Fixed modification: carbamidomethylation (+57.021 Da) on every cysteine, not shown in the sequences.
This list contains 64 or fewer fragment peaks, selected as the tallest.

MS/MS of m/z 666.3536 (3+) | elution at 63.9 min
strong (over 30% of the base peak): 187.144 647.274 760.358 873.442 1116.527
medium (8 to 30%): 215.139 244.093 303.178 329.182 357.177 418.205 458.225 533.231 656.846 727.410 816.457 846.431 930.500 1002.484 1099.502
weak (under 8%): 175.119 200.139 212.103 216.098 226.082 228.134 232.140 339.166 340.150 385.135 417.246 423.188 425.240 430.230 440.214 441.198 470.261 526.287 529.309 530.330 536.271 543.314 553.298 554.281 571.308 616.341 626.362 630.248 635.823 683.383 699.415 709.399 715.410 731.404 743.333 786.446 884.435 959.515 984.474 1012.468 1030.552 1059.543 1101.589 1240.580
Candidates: {"LRDAGITPNEGSANAILER": "90%"}
Molecular formula: C83H141N27O30; Mass error: +2.6 ppm; Share of listed intensity explained: 8%; Cleavages seen: 9 of 18; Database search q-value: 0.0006; Observed mass: 1996.039 Da
Assigned peaks: [(175.119, "y1"), (417.246, "y3"), (530.330, "y4"), (626.362, "b6"), (635.823, "y12++"), (699.415, "a7"), (709.399, "b7-H2O"), (715.410, "y6"), (727.410, "b7"), (786.446, "y7"), (930.500, "y9"), (1059.543, "y10")]
Probable second peptide in the scan: TLNELLNDDAGR/2 at m/z 665.83, with b2 215.139, y2 232.140, y3 303.178, b3 329.182, y4 418.205, b4 458.225, y5 533.231, b5 571.308, y6 647.274, y7 760.358, y8 873.442, y9 1002.484, y10 1116.527

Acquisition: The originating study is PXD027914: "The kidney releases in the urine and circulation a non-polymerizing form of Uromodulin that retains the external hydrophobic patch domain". Experimental condition: organism: Homo sapiens; method: Orbitrap Fusion Lumos, trypsin digest, EThcD. Proteins were proteolysed with trypsin. Acquired with HCD fragmentation.